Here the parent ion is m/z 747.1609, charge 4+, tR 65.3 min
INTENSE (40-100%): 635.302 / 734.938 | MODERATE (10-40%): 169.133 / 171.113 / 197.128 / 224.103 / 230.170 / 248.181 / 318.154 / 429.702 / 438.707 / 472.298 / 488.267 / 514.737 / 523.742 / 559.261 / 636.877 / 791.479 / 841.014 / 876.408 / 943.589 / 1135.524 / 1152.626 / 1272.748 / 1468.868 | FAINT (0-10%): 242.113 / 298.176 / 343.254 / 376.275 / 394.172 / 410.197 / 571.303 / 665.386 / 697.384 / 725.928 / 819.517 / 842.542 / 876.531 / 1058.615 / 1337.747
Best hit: (tmt)-NSGM(ox)PSGSTAVAVLPVTLDTPVNRK(tmt)
Estimated probability: 99%
Theoretical neutral mass: 2984.6371 Da
Source protein: Dihydropteridine reductase (QDPR, A0A9L0RIL5)
Organism: Equus caballus
Observed mass: 2984.614 Da
Peak labels:
- y1, 376.28
- y5, 842.54
- y6, 943.59
- y6++, 472.30
- y7, 1058.62
- y9, 1272.75
- y9++, 636.88
- y11, 1468.87
- y11++, 734.94
- y12++, 791.48
- y13++, 841.01
- y14++, 876.53
- b3, 488.27
- b4, 635.30
- b7, 876.41
- b10, 1135.52
- y11-H2O++, 725.93
- b4-CH4SO, 571.30
- int PV-CO, 169.13
- int AV, 171.11
- int PV, 197.13
- int PSG-H2O, 224.10
- int PSG, 242.11
- int PVT, 298.18
- tag ion, 230.17

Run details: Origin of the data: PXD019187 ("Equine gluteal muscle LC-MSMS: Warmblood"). Taxon: Equus caballus. Sample conditions: strain: Warmblood; material: gluteus medius muscle; mixed groups: myofibrillar myopathy and control horses in one TMT10 set; extract: RIPA buffer protein extract, tryptic peptides. Protein cleavage by trypsin. MS used: Q Exactive HF.